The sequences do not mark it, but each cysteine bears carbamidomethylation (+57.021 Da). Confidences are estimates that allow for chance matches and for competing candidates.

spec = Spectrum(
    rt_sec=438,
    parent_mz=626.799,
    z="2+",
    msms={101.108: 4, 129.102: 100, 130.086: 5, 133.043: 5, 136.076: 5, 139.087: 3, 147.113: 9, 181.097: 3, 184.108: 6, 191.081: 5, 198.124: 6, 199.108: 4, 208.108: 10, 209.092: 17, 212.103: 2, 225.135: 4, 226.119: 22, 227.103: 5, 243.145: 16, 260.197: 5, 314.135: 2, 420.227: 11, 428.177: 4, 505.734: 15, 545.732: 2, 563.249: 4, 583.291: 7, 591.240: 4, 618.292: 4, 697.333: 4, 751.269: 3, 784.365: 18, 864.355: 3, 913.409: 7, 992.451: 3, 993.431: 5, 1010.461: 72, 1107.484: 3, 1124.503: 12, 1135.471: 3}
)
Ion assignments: 147.11 y1; 260.20 y2; 420.23 y3; 583.29 y4; 697.33 y5; 784.37 y6; 913.41 y7; 1010.46 y8; 505.73 y8++; 1124.50 y9; 243.15 b2; 129.10 y1-H2O; 130.09 y1-NH3; 992.45 y8-H2O; 993.43 y8-NH3; 1107.48 y9-NH3; 225.14 b2-H2O; 226.12 b2-NH3; 101.11 a1; 618.29 precursor-NH3++; 184.11 internal NP-CO; 199.11 internal PE-CO; 209.09 internal PE-H2O; 212.10 internal NP; 227.10 internal PE; 314.14 internal PES; 428.18 internal NPES; 591.24 internal PESNY; 751.27 internal PESNYC; 133.04 imm C(cam); 136.08 imm Y
Top candidate: KNPESNYCLK
Reliability: good, 90%
Modified residues: only the fixed ones
Molecular formula: C53H85N15O18S
Theoretical neutral mass: 1251.5918 Da
Precursor neutral mass: 1251.583 Da

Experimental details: The specimen is from Homo sapiens. The method of fragmentation was HCD.